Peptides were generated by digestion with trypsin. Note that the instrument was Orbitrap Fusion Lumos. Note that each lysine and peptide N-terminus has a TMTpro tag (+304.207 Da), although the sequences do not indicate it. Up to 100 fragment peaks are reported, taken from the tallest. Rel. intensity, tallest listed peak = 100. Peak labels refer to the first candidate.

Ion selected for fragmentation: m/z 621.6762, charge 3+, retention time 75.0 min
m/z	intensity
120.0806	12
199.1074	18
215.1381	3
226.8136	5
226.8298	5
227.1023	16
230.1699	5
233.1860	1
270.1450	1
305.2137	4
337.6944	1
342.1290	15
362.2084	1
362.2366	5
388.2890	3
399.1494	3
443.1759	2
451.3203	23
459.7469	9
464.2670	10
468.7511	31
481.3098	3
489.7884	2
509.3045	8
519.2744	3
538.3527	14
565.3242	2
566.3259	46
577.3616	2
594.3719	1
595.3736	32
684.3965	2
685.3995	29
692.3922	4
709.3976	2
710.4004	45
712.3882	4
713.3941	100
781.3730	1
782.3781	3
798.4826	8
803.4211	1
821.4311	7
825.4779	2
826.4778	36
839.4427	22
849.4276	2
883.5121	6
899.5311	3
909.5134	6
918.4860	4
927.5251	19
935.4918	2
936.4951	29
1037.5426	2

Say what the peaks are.
713.39  b4
566.33  b3
710.40  y4
826.48  b5
595.37  y3
468.75  y6^2
936.50  y6
685.40  a4
451.32  y1
839.44  y5
927.53  b6
199.11  TP internal
227.10  PE internal
342.13  PED internal
538.35  y2
120.08  immonium F
459.75  y6-H2O^2
509.30  b2
798.48  a5
821.43  y5-H2O
909.51  b6-H2O
362.24  b1
692.39  y4-H2O
305.21  cleaved tag
918.49  y6-H2O
899.53  a6
481.31  a2
519.27  y7^2
215.14  IT internal
399.15  PEDG internal
443.18  TPED internal
577.36  y3-H2O
1037.54  y7
362.21  FIT internal

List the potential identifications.
GFGFITPEDGSK [high]

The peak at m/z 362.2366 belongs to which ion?
Ion: b1. m/z: 362.2366. Corresponds to the first residue (G), charge 1+.

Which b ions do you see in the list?
b1, b2, b3, b4, b5 and b6.

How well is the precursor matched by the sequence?
theoretical_mz=621.6763; error=-0.2 ppm.

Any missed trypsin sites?
It has none.